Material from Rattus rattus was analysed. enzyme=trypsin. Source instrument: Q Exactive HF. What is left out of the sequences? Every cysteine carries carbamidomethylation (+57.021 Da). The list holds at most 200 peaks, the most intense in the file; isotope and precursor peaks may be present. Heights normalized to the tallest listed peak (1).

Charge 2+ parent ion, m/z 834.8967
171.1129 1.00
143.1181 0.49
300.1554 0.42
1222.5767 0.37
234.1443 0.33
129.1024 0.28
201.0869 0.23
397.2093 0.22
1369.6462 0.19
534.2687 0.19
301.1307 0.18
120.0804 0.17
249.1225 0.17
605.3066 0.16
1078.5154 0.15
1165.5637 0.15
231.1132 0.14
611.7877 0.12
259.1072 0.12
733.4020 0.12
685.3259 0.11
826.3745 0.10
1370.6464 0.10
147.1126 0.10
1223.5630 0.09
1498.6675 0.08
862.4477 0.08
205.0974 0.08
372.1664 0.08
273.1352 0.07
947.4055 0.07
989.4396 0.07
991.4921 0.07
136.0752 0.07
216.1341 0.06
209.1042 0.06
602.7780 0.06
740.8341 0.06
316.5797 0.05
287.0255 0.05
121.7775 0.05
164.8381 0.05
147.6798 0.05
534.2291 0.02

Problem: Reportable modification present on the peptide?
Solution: No, nothing to report.

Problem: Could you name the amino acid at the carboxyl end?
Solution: K, lysine.

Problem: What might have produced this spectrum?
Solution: VAEFGSSEEKAHYSK (0.99)

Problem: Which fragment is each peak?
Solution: 147.1126 is y1 | 234.1443 is y2 | 397.2093 is y3 | 534.2687 is y4 | 605.3066 is y5 | 733.4020 is y6 | 862.4477 is y7 | 991.4921 is y8 | 1078.5154 is y9 | 1165.5637 is y10 | 1222.5767 is y11 | 611.7877 is y11(2+) | 1369.6462 is y12 | 685.3259 is y12(2+) | 1498.6675 is y13 | 171.1129 is b2 | 300.1554 is b3 | 129.1024 is y1-18 | 216.1341 is y2-18 | 602.7780 is y11-18(2+) | 740.8341 is y13-18(2+) | 143.1181 is a2 | 826.3745 is parent-17(2+) | 201.0869 is internal-AE | 205.0974 is internal-FG | 209.1042 is internal-AH | 273.1352 is internal-HY-28 | 301.1307 is internal-HY | 372.1664 is internal-AHY | 120.0804 is immonium F | 136.0752 is immonium Y | 1370.6464 is y12 isotope

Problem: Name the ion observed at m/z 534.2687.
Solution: Ion: y4. m/z: 534.2687. Corresponds to the last 4 residues (HYSK), charge 1+.

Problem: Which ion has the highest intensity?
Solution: The ion b2 accounts for m/z 171.1129: the first 2 residues (VA), charge 1+.

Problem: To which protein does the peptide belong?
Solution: Osteopontin (Spp1, P08721, Rattus norvegicus), residues 21 to 35.